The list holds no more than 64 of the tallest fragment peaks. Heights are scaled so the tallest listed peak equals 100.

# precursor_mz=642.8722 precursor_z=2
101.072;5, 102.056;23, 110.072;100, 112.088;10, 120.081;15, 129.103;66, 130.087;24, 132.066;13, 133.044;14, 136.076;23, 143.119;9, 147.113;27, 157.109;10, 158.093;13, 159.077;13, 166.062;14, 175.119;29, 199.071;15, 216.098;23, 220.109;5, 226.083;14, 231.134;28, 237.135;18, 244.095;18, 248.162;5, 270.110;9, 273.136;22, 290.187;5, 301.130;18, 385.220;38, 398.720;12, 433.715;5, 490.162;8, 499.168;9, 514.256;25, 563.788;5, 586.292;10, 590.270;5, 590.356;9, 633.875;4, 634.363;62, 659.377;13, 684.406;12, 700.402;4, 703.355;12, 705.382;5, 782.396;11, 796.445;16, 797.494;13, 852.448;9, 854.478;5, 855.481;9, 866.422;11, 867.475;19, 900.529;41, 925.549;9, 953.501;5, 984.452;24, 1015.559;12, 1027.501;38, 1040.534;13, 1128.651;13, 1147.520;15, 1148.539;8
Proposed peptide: RLDSIVIQQGR (high)
Mods: none
Elemental formula: C54H97N19O17
Matched intensity: 25%
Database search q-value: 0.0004
Measured neutral mass: 1283.730 Da
Peak assignments:
101.072,Q immonium
112.088,R-NH3 immonium
157.109,y1-H2O
158.093,y1-NH3
175.119,y1
385.220,b3
633.875,prec-H2O²⁺
634.363,prec-NH3²⁺
684.406,b6
797.494,b7
900.529,y8
925.549,b8
1015.559,y9
1128.651,y10

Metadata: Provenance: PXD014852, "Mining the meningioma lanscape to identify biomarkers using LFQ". The biological material was derived from Homo sapiens. Label-free global proteomics of surgically resected meningioma tissue and non-tumor controls (dura and arachnoid mater) from individual patients, analysed by WHO grade and radiological parameters to find prognostic markers. This deposit contains a single run from a meningioma tissue sample. Snap-frozen tissue washed in PBS, lysed in 8 M urea with sonication, trypsin digested, C18 cleanup; 1 µg peptides on nano-LC Q Exactive, 240 min gradient, label-free DDA. Conditions of this sample: material: brain tumor tissue; clinical group: meningioma. The proteins were cleaved with trypsin. Spectra from Q Exactive, fragmentation method HCD.